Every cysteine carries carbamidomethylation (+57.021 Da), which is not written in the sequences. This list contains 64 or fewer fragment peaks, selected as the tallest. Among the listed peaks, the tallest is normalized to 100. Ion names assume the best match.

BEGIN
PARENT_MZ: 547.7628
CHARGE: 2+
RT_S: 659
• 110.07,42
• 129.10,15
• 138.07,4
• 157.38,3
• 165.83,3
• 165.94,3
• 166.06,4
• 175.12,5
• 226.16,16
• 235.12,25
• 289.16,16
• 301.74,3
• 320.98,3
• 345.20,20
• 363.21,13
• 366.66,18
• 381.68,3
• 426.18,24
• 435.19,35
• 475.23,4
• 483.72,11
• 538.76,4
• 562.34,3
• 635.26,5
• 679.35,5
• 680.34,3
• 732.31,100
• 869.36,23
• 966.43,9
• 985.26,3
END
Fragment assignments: imm(H) = 110.07, y1 = 175.12, b2 = 226.16, PH internal = 235.12, y2 = 289.16, b3-H2O = 345.20, b3 = 363.21, y6^2 = 366.66, y7-H2O^2 = 426.18, y7^2 = 435.19, y4 = 475.23, y8^2 = 483.72, precursor-H2O^2 = 538.76, y5 = 635.26, y6 = 732.31, y7 = 869.36, y8 = 966.43
Peptide matches:
1. KPHPCGENR (almost certain)
Formula: C44H71N17O14S
Calculated monoisotopic mass: 1093.5087 Da
Error: +2.1 ppm
Backbone bonds with an ion: 7 of 8
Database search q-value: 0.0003
Neutral mass: 1093.511 Da
Order taken from the database: G6-E7

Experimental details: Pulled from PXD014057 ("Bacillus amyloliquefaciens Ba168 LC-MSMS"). The sample was obtained from Bacillus amyloliquefaciens. Shotgun proteomic profiling of the secreted proteins of the biocontrol strain Bacillus amyloliquefaciens Ba168 to identify antimicrobial proteins active against apple blue mold (Penicillium expansum). A single culture supernatant protein sample was analysed; no comparative groups. The sample: strain: Ba168 (CGMCC 6462); material: culture supernatant proteins; medium: inorganic nitrogen medium (glucose, ammonium sulfate); time: 72 h; extract: ammonium sulfate precipitate, tryptic digest. The proteins were cleaved with trypsin. MS/MS acquired on Q Exactive.